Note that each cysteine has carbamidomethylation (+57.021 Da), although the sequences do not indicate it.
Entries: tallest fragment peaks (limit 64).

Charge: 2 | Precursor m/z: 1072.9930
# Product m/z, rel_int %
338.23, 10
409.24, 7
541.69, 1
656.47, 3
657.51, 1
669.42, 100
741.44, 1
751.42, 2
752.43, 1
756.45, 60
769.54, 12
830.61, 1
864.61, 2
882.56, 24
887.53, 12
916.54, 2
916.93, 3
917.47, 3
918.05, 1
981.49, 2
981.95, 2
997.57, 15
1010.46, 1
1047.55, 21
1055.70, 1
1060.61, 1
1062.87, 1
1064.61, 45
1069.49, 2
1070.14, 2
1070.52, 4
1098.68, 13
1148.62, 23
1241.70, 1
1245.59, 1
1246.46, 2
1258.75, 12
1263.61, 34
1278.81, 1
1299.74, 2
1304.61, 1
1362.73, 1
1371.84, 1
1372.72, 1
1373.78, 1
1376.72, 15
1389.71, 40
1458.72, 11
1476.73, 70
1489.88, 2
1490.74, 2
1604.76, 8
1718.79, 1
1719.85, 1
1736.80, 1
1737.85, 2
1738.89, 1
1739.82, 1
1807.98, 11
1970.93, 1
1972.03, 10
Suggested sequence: AIEAGVDIIDTCMSPYAYR
Probability: 0.99
Modified residues: only the fixed ones; Chemical formula: C93H145N23O31S2; Calculated monoisotopic mass: 2143.9918 Da; Mass error: -9.5 ppm; Matched intensity: 82%; Backbone bonds with an ion: 12 of 18; Precursor neutral mass: 2143.971 Da
Annotated peaks:
mz,ion
338.23,y2+ +YR
409.24,y3+ +A
669.42,y5+ +PY
756.45,y6+ +S
887.53,y7+ +M
1047.55,y8+ +C
1148.62,y9+ +T
1263.61,y10+ +D
1376.72,y11+ +I
1604.76,y13+ +DI
916.54,y16++ +AGV
656.47,b7+
769.54,b8+ +I
882.56,b9+ +I
997.57,b10+ +D
1098.68,b11+ +T
1258.75,b12+ +C
1389.71,b13+ +M
1476.73,b14+ +S
1807.98,b17+ +PYA
864.61,b9-H2O+
1458.72,b14-H2O+
1070.52,a11+
657.51,b7+ isotope

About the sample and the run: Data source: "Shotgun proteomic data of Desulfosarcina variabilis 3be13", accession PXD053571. Sample source (organism): Desulfosarcina variabilis str. Montpellier. Recorded for this sample: strain: 3be13; material: cell pellet. Digestion: trypsin. The mass spectrometer was Bruker Daltonics amaZon series. Low-resolution MS/MS; allow 0.5 m/z on fragment masses.